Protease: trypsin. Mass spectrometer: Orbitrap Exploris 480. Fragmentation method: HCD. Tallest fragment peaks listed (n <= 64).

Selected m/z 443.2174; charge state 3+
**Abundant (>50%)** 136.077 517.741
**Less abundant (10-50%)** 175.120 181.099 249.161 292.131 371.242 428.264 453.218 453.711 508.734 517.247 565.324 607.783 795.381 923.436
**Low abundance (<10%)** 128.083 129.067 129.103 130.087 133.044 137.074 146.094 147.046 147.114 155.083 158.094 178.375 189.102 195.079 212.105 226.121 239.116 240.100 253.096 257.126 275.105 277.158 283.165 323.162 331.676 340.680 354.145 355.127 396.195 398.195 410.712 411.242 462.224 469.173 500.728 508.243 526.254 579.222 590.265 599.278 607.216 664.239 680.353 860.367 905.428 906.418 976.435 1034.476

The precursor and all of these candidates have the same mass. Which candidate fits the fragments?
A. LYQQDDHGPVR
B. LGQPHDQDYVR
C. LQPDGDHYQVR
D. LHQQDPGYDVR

(A)

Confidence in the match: high, 99%
Peaks accounted for: 136.077: imm. Y; 517.741: y9-NH3++; 428.264: y4; 249.161: a2; 565.324: y5; 517.247: y9-H2O++; 923.436: y8; 795.381: y7; 175.120: y1; 453.711: y8-NH3++; 453.218: y8-H2O++; 607.783: y10++; 292.131: int. YQ; 371.242: y3; 340.680: y6++; 283.165: y5++; 680.353: y6; 398.195: y7++; 906.418: y8-NH3; 462.224: y8++; 526.254: y9++; 1034.476: y9-NH3; 277.158: b2; 599.278: y10-NH3++; 158.094: y1-NH3; 331.676: y6-H2O++; 411.242: y4-NH3; 257.126: int. QQ; 155.083: int. GP; 905.428: y8-H2O; 253.096: int. DH